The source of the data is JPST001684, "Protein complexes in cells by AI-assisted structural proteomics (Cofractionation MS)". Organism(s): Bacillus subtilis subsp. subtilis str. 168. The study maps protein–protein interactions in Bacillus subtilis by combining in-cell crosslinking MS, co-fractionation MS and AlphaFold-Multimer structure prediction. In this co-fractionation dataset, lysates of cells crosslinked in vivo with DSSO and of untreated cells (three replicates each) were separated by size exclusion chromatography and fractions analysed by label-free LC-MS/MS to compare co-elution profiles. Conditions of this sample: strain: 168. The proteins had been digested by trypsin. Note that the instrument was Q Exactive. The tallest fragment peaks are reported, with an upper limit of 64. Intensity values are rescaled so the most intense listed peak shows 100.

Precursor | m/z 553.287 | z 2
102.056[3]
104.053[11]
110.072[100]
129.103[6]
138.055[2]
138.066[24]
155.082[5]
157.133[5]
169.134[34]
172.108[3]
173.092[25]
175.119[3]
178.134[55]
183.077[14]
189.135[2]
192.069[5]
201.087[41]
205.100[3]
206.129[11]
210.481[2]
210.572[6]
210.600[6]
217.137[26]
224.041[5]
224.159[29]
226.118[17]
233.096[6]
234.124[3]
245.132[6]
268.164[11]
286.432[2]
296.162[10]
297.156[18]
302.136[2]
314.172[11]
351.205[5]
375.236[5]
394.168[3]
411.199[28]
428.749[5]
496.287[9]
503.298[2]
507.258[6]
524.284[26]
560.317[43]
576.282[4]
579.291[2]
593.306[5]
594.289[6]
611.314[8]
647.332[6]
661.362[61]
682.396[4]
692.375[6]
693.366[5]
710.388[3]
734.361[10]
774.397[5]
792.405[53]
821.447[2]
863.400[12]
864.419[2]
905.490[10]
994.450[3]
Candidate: EAIMTGQSVR(+14.02) (strong, 90%)
Mods: methylation on R10 | Formula: C45H80N14O16S | Monoisotopic mass: 1104.5597 Da | Intensity explained: 35% | Bond coverage: 7 of 9 | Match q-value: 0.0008 | Source protein: Aspartate ammonia-lyase (ansB, P26899) | Protein positions: 430-439 | Taxon: Bacillus subtilis | Observed mass: 1104.559 Da | Stretches of unproven order: E1-A2, S8-V9
Fragment ions: [(189.135, "y1 +R(+14.02)"), (375.236, "y3 +SV"), (503.298, "y4 +Q"), (560.317, "y5 +G"), (661.362, "y6 +T"), (792.405, "y7 +M"), (905.490, "y8 +I"), (201.087, "b2 +EA"), (314.172, "b3 +I"), (172.108, "y1-NH3"), (774.397, "y7-H2O"), (183.077, "b2-H2O"), (296.162, "b3-H2O"), (102.056, "a1"), (173.092, "a2"), (104.053, "Imm-M")]